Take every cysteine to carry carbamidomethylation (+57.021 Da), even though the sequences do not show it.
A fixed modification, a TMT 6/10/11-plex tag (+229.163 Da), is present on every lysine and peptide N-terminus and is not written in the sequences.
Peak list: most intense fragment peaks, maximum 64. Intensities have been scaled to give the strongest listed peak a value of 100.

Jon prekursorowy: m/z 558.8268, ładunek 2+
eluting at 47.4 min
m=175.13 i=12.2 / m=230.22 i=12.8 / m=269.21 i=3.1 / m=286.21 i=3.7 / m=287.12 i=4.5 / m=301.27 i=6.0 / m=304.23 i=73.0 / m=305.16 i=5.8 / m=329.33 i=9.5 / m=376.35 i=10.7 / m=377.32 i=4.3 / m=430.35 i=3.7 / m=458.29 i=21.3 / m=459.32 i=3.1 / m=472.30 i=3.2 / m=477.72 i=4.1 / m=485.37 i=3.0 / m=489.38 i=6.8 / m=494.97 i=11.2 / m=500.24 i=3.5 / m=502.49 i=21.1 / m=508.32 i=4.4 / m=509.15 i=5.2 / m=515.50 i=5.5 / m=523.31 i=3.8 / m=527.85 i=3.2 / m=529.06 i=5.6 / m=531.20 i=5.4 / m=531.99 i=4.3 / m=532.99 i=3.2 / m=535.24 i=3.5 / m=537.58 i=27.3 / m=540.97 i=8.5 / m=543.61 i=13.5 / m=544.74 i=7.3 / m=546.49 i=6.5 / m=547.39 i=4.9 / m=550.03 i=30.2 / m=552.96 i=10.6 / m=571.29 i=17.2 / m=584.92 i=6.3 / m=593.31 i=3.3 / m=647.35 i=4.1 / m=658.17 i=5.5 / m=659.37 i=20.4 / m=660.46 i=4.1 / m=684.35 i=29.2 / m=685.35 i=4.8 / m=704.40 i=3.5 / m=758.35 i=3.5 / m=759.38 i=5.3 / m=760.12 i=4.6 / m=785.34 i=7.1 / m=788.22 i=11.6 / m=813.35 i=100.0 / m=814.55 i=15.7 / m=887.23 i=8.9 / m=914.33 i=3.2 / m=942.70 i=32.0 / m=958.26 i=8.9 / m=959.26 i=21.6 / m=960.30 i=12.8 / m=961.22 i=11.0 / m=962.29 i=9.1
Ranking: {"VELLEER": "99%"}
Modifications: only the fixed ones; Chemical formula: C46[13C]4H86N11[15N]O16; Explained intensity: 55%; Bond coverage: 6 of 6; Source protein: Nitric oxide synthase 1 (NOS1, P29475); Residues: 1068-1074; Neutral mass: 1115.639 Da; Stretches of unproven order: none
Peak assignments:
m=175.13 i=12.2 [y1] / m=230.22 i=12.8 [none] / m=269.21 i=3.1 [none] / m=286.21 i=3.7 [y2-18] / m=287.12 i=4.5 [y2-17] / m=301.27 i=6.0 [a1] / m=304.23 i=73.0 [y2] / m=305.16 i=5.8 [none] / m=329.33 i=9.5 [b1] / m=376.35 i=10.7 [none] / m=377.32 i=4.3 [none] / m=430.35 i=3.7 [a2] / m=458.29 i=21.3 [b2] / m=459.32 i=3.1 [b2 isotope] / m=472.30 i=3.2 [none] / m=477.72 i=4.1 [none] / m=485.37 i=3.0 [none] / m=489.38 i=6.8 [none] / m=494.97 i=11.2 [none] / m=500.24 i=3.5 [none] / m=502.49 i=21.1 [none] / m=508.32 i=4.4 [none] / m=509.15 i=5.2 [none] / m=515.50 i=5.5 [none] / m=523.31 i=3.8 [none] / m=527.85 i=3.2 [none] / m=529.06 i=5.6 [none] / m=531.20 i=5.4 [none] / m=531.99 i=4.3 [none] / m=532.99 i=3.2 [none] / m=535.24 i=3.5 [none] / m=537.58 i=27.3 [none] / m=540.97 i=8.5 [none] / m=543.61 i=13.5 [none] / m=544.74 i=7.3 [none] / m=546.49 i=6.5 [none] / m=547.39 i=4.9 [none] / m=550.03 i=30.2 [precursor-18^2] / m=552.96 i=10.6 [none] / m=571.29 i=17.2 [b3] / m=584.92 i=6.3 [none] / m=593.31 i=3.3 [none] / m=647.35 i=4.1 [none] / m=658.17 i=5.5 [none] / m=659.37 i=20.4 [y5] / m=660.46 i=4.1 [y5 isotope] / m=684.35 i=29.2 [b4] / m=685.35 i=4.8 [b4 isotope] / m=704.40 i=3.5 [none] / m=758.35 i=3.5 [none] / m=759.38 i=5.3 [none] / m=760.12 i=4.6 [none] / m=785.34 i=7.1 [none] / m=788.22 i=11.6 [y6] / m=813.35 i=100.0 [b5] / m=814.55 i=15.7 [b5 isotope] / m=887.23 i=8.9 [none] / m=914.33 i=3.2 [none] / m=942.70 i=32.0 [b6] / m=958.26 i=8.9 [none] / m=959.26 i=21.6 [none] / m=960.30 i=12.8 [none] / m=961.22 i=11.0 [none] / m=962.29 i=9.1 [none]

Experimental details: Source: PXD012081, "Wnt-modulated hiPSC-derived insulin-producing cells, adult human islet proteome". Species sampled: Homo sapiens. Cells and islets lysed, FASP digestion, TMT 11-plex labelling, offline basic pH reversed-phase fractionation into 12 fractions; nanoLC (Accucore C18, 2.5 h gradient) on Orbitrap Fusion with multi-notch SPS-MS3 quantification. Recorded for this sample: run type: fraction series; material: hiPSC-derived pancreatic endocrine cells and adult pancreatic islets (mixed in TMT pool); extract: basic pH reversed-phase peptide fraction. Digested with trypsin. How were the spectra acquired? On Orbitrap Fusion, using CID. Fragment m/z values are accurate only to about 0.5.